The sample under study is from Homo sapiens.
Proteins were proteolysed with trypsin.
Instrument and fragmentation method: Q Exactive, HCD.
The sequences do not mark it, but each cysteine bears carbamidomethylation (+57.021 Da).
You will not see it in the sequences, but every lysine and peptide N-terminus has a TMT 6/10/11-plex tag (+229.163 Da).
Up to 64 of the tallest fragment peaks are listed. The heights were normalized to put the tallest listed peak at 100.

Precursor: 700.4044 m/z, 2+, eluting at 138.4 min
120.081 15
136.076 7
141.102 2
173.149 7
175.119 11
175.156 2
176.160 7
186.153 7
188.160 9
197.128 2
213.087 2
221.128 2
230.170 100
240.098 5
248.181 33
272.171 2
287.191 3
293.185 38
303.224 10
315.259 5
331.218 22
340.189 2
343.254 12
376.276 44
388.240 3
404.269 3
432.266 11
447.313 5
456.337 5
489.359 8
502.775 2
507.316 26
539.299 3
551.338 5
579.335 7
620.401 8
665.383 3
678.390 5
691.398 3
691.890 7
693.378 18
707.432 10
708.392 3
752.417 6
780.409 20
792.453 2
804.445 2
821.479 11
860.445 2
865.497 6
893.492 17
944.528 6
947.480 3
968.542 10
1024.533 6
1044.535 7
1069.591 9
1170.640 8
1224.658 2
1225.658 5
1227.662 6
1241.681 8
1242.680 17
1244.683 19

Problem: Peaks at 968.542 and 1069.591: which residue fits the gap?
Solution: The distance between the peaks is 101.049, which fits the residue mass of threonine (T), 101.048.

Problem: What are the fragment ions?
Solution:
120.081	imm F
230.170	tag ion
303.224	a1
331.218	b1
376.276	y1
404.269	a2
432.266	b2
507.316	y2
551.338	a3
579.335	b3
620.401	y3
665.383	a4
691.398	parent-H2O^2+
691.890	parent-NH3^2+
693.378	b4
707.432	y4
752.417	a5
780.409	b5
804.445	y5-NH3
821.479	y5
865.497	a6
893.492	b6
968.542	y6
1024.533	b7
1069.591	y7

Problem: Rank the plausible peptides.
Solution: TTFNSIMK
Chance of being right: 0.99

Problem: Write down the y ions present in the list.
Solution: y1, y2, y3, y4, y5, y6 and y7.